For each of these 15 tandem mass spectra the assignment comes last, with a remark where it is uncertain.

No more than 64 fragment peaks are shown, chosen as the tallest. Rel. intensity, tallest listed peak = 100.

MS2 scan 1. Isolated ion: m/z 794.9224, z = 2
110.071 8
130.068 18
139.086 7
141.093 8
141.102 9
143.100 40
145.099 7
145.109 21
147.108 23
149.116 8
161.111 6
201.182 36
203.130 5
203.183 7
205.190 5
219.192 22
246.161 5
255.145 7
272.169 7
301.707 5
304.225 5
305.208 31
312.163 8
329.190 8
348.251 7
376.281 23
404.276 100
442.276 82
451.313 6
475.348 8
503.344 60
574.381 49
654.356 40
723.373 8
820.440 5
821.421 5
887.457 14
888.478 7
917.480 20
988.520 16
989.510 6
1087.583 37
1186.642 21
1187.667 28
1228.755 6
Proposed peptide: [+304.2054]-VVAPPS[+79.9663]PDLGPR [almost certain, 99%]
Modifications: an iTRAQ 8-plex tag on the N-terminus and phosphorylation on S6 | Residues the ladder does not order: P4-S6, P7-D8, P11-R12
Explained peaks: 272.169 y2, 329.190 y3, 442.276 y4, 654.356 y6, 404.276 b1, 503.344 b2, 574.381 b3, 255.145 y2-NH3, 312.163 y3-NH3, 723.373 y7-H3PO4, 988.520 y10-H3PO4, 1087.583 y11-H3PO4, 917.480 b6-H2O, 376.281 a1, 475.348 a2, 305.208 cleaved tag

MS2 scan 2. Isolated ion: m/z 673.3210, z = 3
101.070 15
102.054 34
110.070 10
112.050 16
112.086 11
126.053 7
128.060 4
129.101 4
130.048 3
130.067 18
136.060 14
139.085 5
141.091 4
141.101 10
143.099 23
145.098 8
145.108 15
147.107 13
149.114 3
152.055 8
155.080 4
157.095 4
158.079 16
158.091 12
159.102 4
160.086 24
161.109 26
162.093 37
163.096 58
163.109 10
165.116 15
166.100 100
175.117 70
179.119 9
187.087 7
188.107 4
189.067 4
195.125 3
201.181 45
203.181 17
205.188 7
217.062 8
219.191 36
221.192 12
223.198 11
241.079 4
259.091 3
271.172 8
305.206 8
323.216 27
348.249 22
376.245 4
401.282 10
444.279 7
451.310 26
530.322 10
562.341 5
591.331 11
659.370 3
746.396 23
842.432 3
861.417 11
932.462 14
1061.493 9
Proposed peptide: [+304.2054]-RSNS[+79.9663]QEADSEELLR [more likely than not, 70%]; alternatively [+304.2054]-RS[+79.9663]NSQEADSEELLR [less likely, 30%]
Positional isomers that this scan does not fully resolve.
Explained peaks for the first candidate: 175.117 y1, 401.282 y3, 530.322 y4, 659.370 y5, 746.396 y6, 861.417 y7, 932.462 y8, 1061.493 y9, 158.091 y1-NH3, 271.172 y2-NH3, 101.070 imm. Q, 102.054 imm. E, 112.086 imm. R-NH3, 305.206 cleaved tag

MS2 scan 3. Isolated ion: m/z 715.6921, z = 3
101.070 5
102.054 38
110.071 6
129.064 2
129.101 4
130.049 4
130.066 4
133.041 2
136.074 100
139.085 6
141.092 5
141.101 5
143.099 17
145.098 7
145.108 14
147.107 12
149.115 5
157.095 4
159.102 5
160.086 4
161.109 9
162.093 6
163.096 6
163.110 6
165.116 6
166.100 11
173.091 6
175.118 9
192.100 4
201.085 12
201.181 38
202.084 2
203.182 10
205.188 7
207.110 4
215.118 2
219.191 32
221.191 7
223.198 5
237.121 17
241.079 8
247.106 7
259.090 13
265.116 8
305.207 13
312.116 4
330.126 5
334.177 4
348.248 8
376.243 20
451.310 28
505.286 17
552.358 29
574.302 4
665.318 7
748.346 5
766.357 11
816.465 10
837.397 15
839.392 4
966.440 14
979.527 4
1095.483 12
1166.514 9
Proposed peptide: [+304.2054]-AEC[+57.0215]TAEEAYTYTK[+304.2054] [almost certain, 99%]
Modifications: an iTRAQ 8-plex tag on the N-terminus, carbamidomethylation on C3 and an iTRAQ 8-plex tag on K13 | Residues the ladder does not order: T10-Y11
Explained peaks: 451.310 y1, 552.358 y2, 816.465 y4, 979.527 y5, 376.243 b1, 505.286 b2, 665.318 b3, 766.357 b4, 837.397 b5, 966.440 b6, 1095.483 b7, 1166.514 b8, 748.346 b4-H2O, 348.248 a1, 173.091 internal-TA, 201.085 internal-AE, 237.121 internal-YT-CO, 241.079 internal-EE-H2O, 247.106 internal-YT-H2O, 259.090 internal-EE, 265.116 internal-YT, 312.116 internal-AEE-H2O, 330.126 internal-AEE, 102.054 imm. E, 133.041 imm. C(cam), 136.074 imm. Y, 305.207 cleaved tag

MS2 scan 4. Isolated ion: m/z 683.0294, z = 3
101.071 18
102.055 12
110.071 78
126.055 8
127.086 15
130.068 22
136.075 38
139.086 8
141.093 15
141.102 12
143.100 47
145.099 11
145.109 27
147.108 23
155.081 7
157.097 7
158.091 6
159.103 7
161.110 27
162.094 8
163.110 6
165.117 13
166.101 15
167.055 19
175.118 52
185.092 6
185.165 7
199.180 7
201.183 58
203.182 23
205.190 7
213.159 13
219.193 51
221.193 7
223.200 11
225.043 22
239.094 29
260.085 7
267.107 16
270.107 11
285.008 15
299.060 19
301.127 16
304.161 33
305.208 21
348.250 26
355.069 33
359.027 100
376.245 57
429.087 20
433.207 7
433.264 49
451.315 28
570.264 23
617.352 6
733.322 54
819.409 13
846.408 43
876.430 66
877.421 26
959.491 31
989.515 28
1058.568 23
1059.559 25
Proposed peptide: [+304.2054]-AGPSSDGIVLIYHEER [almost certain, 99%]
Modifications: an iTRAQ 8-plex tag on the N-terminus | Residues the ladder does not order: P3-S4, S5-D6
Explained peaks: 175.118 y1, 304.161 y2, 433.207 y3, 570.264 y4, 733.322 y5, 846.408 y6, 959.491 y7, 1058.568 y8, 376.245 b1, 433.264 b2, 617.352 b4, 819.409 b6, 876.430 b7, 989.515 b8, 158.091 y1-NH3, 348.250 a1, 127.086 internal-GP-CO, 155.081 internal-GP, 157.097 internal-PS-CO, 185.092 internal-PS, 185.165 internal-IV-CO, 213.159 internal-IV, 260.085 internal-SDG, 267.107 internal-HE, 301.127 internal-YH, 102.055 imm. E, 110.071 imm. H, 136.075 imm. Y

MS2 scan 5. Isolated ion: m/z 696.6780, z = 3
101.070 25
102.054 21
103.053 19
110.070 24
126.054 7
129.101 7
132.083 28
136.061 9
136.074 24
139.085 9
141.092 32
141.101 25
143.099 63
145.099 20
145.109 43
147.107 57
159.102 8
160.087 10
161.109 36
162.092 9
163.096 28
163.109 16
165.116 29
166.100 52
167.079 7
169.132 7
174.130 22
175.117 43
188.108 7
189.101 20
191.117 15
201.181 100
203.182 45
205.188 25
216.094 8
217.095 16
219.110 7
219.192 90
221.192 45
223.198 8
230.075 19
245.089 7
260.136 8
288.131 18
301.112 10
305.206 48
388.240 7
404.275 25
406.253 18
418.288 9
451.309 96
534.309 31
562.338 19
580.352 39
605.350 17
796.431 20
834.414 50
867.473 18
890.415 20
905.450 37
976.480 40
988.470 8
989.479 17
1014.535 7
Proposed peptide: [+304.2054]-TQANDAAFAS[+79.9663]FEK[+304.2054] [highly likely, 90%]
Modifications: an iTRAQ 8-plex tag on the N-terminus, phosphorylation on S10 and an iTRAQ 8-plex tag on K13 | Residues the ladder does not order: N4-D5, F8-F11
Explained peaks: 451.309 y1, 580.352 y2, 406.253 b1, 534.309 b2, 605.350 b3, 834.414 b5, 905.450 b6, 976.480 b7, 562.338 y2-H2O, 796.431 y4-H3PO4, 867.473 y5-H3PO4, 1014.535 y6-H3PO4, 101.070 imm. Q, 102.054 imm. E, 305.206 cleaved tag

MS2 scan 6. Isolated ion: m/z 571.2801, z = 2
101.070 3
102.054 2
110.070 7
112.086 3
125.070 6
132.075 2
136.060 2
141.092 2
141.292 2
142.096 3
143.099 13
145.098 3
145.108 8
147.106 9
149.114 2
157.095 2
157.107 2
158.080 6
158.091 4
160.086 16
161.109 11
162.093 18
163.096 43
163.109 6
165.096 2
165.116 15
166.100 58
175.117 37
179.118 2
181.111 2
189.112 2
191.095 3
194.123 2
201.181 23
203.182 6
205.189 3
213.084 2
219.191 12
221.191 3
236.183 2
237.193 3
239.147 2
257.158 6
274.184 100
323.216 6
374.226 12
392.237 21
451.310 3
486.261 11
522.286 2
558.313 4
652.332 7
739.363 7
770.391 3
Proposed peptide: [+304.2054]-SPS[+79.9663]PDVR [highly likely, 90%]; alternatively [+304.2054]-S[+79.9663]PSPDVR [less likely, 5%]
Positional isomers that this scan does not fully resolve.
Modifications: an iTRAQ 8-plex tag on the N-terminus and phosphorylation on S3 | Residues the ladder does not order: P2-S3, P4-D5
Explained peaks for the first candidate: 175.117 y1, 274.184 y2, 486.261 y4, 392.237 b1, 157.107 y1-H2O, 158.091 y1-NH3, 257.158 y2-NH3, 652.332 y6-H3PO4, 558.313 b3-H3PO4, 770.391 b5-H3PO4, 522.286 precursor-H3PO4²⁺, 112.086 imm. R-NH3

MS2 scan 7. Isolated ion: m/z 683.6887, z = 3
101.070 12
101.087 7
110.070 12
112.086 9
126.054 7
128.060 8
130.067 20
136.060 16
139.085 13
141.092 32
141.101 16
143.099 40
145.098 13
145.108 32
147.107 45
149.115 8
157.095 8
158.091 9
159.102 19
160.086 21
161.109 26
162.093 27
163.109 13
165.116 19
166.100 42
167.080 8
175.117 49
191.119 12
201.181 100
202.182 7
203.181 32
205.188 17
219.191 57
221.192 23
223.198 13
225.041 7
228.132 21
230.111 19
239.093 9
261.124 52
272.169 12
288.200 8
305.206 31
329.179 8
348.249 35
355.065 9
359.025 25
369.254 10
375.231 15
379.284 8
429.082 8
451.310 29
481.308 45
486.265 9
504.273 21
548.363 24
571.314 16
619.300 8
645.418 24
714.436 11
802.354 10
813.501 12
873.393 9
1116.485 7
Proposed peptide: [+304.2054]-K[+304.2054]VNQANS[+79.9663]DESLR [highly likely, 90%]
Modifications: an iTRAQ 8-plex tag on the N-terminus, an iTRAQ 8-plex tag on K1 and phosphorylation on S7 | Residues the ladder does not order: V2-S7
Explained peaks: 175.117 y1, 288.200 y2, 375.231 y3, 504.273 y4, 619.300 y5, 369.254 b1²⁺, 158.091 y1-NH3, 486.265 y4-H2O, 802.354 y7-H3PO4, 873.393 y8-H3PO4, 101.070 imm. Q, 112.086 imm. R-NH3

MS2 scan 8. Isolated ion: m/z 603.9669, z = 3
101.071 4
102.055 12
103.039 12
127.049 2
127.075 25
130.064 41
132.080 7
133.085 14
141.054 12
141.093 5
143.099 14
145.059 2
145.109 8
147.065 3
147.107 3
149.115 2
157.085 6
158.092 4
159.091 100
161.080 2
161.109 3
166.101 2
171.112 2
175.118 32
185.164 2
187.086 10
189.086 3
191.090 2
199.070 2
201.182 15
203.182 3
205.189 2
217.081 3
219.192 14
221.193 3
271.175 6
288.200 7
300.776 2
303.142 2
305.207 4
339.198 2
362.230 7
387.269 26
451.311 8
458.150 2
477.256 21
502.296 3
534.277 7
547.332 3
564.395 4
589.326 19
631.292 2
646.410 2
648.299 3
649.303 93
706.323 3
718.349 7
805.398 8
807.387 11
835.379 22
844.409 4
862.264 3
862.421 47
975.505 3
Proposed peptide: [+304.2054]-GDGDWLGSESDVLR [almost certain, 99%]
Modifications: an iTRAQ 8-plex tag on the N-terminus | Residues the ladder does not order: S8-E9
Explained peaks: 175.118 y1, 288.200 y2, 387.269 y3, 502.296 y4, 589.326 y5, 805.398 y7, 862.421 y8, 975.505 y9, 362.230 b1, 477.256 b2, 534.277 b3, 649.303 b4, 835.379 b5, 158.092 y1-NH3, 271.175 y2-NH3, 844.409 y8-H2O, 631.292 b4-H2O, 807.387 a5, 127.049 internal-GS-H2O, 145.059 internal-GS, 171.112 internal-LG, 189.086 internal-SE-CO, 199.070 internal-SE-H2O, 217.081 internal-SE, 102.055 imm. E, 159.091 imm. W

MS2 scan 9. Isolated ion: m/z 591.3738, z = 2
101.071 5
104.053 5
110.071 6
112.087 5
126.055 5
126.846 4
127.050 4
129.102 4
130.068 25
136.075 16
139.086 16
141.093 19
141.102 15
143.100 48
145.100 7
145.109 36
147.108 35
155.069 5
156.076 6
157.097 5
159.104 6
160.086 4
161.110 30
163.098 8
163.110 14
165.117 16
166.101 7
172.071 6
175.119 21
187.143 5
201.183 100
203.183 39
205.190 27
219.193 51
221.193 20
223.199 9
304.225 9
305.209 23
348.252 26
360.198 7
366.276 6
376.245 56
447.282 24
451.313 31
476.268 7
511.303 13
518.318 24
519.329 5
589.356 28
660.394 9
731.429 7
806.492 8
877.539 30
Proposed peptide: [+304.2054]-AAAAAAK[+304.2054] [almost certain, 99%]
Modifications: an iTRAQ 8-plex tag on the N-terminus and an iTRAQ 8-plex tag on K7 | Residues the ladder does not order: none
Explained peaks: 451.313 y1, 806.492 y6, 376.245 b1, 447.282 b2, 518.318 b3, 589.356 b4, 660.394 b5, 731.429 b6, 348.252 a1, 305.209 cleaved tag

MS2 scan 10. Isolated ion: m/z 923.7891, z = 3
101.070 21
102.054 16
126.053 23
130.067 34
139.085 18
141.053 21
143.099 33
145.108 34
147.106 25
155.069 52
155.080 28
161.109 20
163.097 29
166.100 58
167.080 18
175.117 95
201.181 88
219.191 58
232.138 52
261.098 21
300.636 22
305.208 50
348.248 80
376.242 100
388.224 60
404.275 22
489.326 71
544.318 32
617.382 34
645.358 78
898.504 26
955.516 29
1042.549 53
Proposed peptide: [+304.2054]-AIQQQT[+79.9663]GNFSPGNSGPGVTGVGVGR [about even, 45%]; alternatively [+304.2054]-AIQQQTGNFS[+79.9663]PGNSGPGVTGVGVGR [about even, 40%]
Positional isomers that this scan does not fully resolve.
Explained peaks for the first candidate: 175.117 y1, 232.138 y2, 388.224 y4, 544.318 y6, 645.358 y7, 898.504 y10, 955.516 y11, 1042.549 y12, 376.242 b1, 489.326 b2, 617.382 b3, 348.248 a1, 155.080 internal-PG, 101.070 imm. Q, 305.208 cleaved tag

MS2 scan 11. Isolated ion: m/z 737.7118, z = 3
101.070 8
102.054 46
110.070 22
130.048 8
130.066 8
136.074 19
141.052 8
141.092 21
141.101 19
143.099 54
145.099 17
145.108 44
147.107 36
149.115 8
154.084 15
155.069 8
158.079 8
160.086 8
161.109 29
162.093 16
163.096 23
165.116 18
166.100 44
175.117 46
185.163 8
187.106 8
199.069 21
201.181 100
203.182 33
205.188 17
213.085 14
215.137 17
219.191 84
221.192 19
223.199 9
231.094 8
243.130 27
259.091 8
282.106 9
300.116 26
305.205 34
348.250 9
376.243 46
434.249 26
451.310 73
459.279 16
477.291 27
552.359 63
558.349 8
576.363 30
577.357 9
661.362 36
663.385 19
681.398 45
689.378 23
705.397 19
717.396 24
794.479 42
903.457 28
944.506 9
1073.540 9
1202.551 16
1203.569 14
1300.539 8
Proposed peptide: [+304.2054]-ATVES[+79.9663]ETESVLETK[+304.2054] [highly likely, 95%]
Modifications: an iTRAQ 8-plex tag on the N-terminus, phosphorylation on S5 and an iTRAQ 8-plex tag on K14 | Residues the ladder does not order: S5-V10
Explained peaks: 451.310 y1, 552.359 y2, 681.398 y3, 794.479 y4, 376.243 b1, 477.291 b2, 576.363 b3, 705.397 b4, 663.385 y3-H2O, 459.279 b2-H2O, 558.349 b3-H2O, 903.457 b6-H3PO4, 1300.539 b9-H2O, 348.250 a1, 102.054 imm. E, 305.205 cleaved tag

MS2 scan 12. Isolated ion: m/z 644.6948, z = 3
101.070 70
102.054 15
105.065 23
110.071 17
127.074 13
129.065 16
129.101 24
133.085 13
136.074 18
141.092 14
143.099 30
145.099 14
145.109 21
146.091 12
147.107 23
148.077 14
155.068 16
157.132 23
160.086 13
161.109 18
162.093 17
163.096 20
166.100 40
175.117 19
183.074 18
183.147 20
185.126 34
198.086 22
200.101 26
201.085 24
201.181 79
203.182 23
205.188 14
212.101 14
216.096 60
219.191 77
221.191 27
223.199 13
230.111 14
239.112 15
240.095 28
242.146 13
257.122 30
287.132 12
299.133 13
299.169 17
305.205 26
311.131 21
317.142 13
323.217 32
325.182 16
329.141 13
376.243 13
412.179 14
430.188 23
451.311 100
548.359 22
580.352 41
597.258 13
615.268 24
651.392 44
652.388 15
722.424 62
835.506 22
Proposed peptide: [+42.0106]-ASQTQGIQQLLAAEK[+304.2054] [almost certain, 99%]
Modifications: acetylation on the N-terminus and an iTRAQ 8-plex tag on K15 | Residues the ladder does not order: A1-S2, Q5-G6, I7-L10
Explained peaks: 451.311 y1, 580.352 y2, 651.392 y3, 722.424 y4, 835.506 y5, 201.085 b2, 329.141 b3, 430.188 b4, 615.268 b6, 183.074 b2-H2O, 311.131 b3-H2O, 412.179 b4-H2O, 597.258 b6-H2O, 287.132 internal-TQG, 299.133 internal-SQT-H2O, 299.169 internal-QGI, 317.142 internal-SQT, 101.070 imm. Q, 102.054 imm. E

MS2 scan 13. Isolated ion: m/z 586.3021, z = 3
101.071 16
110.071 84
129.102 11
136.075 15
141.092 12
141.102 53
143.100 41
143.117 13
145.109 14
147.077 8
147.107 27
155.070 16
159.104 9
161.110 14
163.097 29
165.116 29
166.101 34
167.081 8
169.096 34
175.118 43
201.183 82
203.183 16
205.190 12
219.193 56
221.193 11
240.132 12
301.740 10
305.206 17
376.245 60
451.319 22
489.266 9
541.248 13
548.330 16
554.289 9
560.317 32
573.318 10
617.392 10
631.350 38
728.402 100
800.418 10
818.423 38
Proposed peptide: [+304.2054]-AQS[+79.9663]TSGIPAALNSR [about even, 50%]; alternatively [+304.2054]-AQSTS[+79.9663]GIPAALNSR [less likely, 25%]; alternatively [+304.2054]-AQST[+79.9663]SGIPAALNSR [less likely, 15%]
Positional isomers that this scan does not fully resolve.
Explained peaks for the first candidate: 175.118 y1, 560.317 y5, 631.350 y6, 728.402 y7, 376.245 b1, 818.423 b6-H3PO4, 240.132 internal-PAA, 554.289 internal-PAALNS, 101.071 imm. Q

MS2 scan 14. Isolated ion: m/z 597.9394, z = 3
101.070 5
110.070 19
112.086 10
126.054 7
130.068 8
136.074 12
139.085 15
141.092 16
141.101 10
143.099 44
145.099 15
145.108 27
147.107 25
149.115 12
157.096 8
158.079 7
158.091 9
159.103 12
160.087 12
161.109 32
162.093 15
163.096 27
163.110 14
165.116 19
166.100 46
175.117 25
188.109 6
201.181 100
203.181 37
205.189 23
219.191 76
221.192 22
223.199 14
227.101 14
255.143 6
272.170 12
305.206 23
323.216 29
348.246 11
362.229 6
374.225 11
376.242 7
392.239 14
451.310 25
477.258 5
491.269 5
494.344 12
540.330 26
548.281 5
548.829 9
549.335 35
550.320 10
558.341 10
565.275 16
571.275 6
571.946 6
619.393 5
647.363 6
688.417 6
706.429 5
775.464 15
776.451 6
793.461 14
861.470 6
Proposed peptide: [+304.2054]-GDRGSGGPGGAY[+79.9663]GSGR [about even, 45%]; alternatively [+304.2054]-GDRGSGGPGGAYGS[+79.9663]GR [less likely, 10%]; alternatively [+304.2054]-GDRGS[+79.9663]GGPGGAYGSGR [less likely, 5%]
Positional isomers that this scan does not fully resolve.
Explained peaks for the first candidate: 175.117 y1, 362.229 b1, 477.258 b2, 158.091 y1-NH3, 565.275 precursor-H3PO4³⁺, 112.086 imm. R-NH3, 136.074 imm. Y

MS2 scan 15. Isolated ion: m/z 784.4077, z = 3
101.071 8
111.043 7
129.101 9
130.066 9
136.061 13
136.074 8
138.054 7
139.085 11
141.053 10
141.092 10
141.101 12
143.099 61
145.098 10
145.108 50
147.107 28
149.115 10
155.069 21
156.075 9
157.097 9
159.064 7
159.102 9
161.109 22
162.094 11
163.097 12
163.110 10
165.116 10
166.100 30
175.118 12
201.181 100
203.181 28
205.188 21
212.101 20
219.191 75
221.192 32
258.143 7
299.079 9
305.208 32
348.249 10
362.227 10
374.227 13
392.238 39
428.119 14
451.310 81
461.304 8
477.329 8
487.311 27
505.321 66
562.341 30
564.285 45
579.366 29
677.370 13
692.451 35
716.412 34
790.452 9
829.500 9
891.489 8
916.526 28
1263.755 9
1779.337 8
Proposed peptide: [+304.2054]-SLPNLSSSC[+57.0215]ES[+79.9663]LLQK[+304.2054] [about even, 50%]; alternatively [+304.2054]-SLPNLSSS[+79.9663]C[+57.0215]ESLLQK[+304.2054] [less likely, 25%]; alternatively [+304.2054]-SLPNLSS[+79.9663]SC[+57.0215]ESLLQK[+304.2054] [less likely, 25%]
Positional isomers that this scan does not fully resolve.
Explained peaks for the first candidate: 451.310 y1, 579.366 y2, 692.451 y3, 392.238 b1, 505.321 b2, 716.412 b4, 829.500 b5, 916.526 b6, 562.341 y2-NH3, 487.311 b2-H2O, 477.329 a2, 101.071 imm. Q, 305.208 cleaved tag

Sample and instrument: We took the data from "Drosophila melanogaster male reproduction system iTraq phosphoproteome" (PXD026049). The sample analysed here came from Drosophila melanogaster. The study asks how Wolbachia (wMel) infection changes the phosphoproteome of the male reproductive system of Drosophila melanogaster, in relation to spermatogenesis. Male reproductive systems from Wolbachia-infected flies and uninfected (Wolbachia-free) flies were compared in three biological replicates each using iTRAQ labelling and phosphopeptide enrichment. Sample conditions: material: male reproductive system (testis, accessory gland, ejaculatory duct, ejaculatory bulb); extract: TiO2 phosphopeptide enrichment; mixed conditions: Wolbachia wMel-infected and uninfected males, 3 replicates each. The digesting enzyme was trypsin. Spectra from Q Exactive HF, fragmentation method HCD.